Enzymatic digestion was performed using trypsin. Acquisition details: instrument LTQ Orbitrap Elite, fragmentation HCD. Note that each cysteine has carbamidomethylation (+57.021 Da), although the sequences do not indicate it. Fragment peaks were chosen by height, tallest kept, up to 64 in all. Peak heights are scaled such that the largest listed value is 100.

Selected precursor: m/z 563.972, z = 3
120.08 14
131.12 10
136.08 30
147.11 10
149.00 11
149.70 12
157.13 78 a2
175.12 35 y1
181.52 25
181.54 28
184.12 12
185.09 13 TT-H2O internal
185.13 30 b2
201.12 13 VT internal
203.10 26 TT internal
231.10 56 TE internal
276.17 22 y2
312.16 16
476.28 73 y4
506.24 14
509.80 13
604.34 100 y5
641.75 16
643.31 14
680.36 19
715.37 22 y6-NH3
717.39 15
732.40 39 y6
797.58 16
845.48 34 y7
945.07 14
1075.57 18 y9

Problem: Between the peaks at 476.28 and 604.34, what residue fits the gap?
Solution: Observed difference: 128.06. Matching residue: glutamine (Q). Residue mass: 128.06.

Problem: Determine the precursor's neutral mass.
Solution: It is 1688.894 Da, since (m/z − 1.00728) × 3 gives that value.

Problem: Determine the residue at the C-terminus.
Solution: R, arginine.

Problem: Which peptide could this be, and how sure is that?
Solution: AITEVTTELQQSLTR
Conf.: 99%

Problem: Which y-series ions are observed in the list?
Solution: y1, y2, y4, y5, y6, y7 and y9.

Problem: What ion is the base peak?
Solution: The annotation at m/z 604.34 is y5, which stands for the last 5 residues (QSLTR), charge 1+.

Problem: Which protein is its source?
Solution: FERM, ARHGEF and pleckstrin domain-containing protein 2 (Farp2, Q91VS8), residues 718 to 732.